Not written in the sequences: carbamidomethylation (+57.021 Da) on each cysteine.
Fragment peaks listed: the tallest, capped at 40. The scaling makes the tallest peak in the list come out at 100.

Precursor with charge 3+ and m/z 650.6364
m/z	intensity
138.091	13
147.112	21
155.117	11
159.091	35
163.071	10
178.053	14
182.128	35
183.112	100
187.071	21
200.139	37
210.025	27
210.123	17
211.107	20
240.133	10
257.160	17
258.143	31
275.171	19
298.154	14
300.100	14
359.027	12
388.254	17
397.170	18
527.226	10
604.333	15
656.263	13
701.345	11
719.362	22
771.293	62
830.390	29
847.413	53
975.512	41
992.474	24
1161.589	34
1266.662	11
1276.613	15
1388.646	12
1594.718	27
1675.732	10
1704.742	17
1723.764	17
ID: QVEGMEDWKQDSQ[Deamidated]LQK 95%
Molecular formula: C82H128N22O31S | Precursor error: +1.9 ppm | Cleavages seen: 9 of 15 | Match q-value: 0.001 | Source protein: Zinc-alpha-2-glycoprotein (AZGP1, P25311) | Observed mass: 1948.887 Da
Fragment annotation: y2 2+ (138.091), y1 (147.112), imm. W (159.091), int. EG (187.071), a2 (200.139), b2-H2O (210.123), b2-NH3 (211.107), y2-H2O (257.160), y2-NH3 (258.143), y2 (275.171), y3 (388.254), b4-NH3 (397.170), b5-H2O (527.226), y5 (604.333), b6-H2O (656.263), y6-H2O (701.345), y6 (719.362), b7-H2O (771.293), y7-NH3 (830.390), y7 (847.413), y8 (975.512), y9 (1161.589), y10 (1276.613), y11-NH3 (1388.646), b14 (1675.732), y14-H2O (1704.742)

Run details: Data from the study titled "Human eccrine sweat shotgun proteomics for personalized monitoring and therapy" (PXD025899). The sample was taken from Homo sapiens. Recorded for this sample: material: eccrine sweat; clinical group: healthy. The sample was digested using trypsin. Source instrument: Q Exactive Plus. Fragment peaks have been charge-reduced to 1+ wherever their charge could be determined.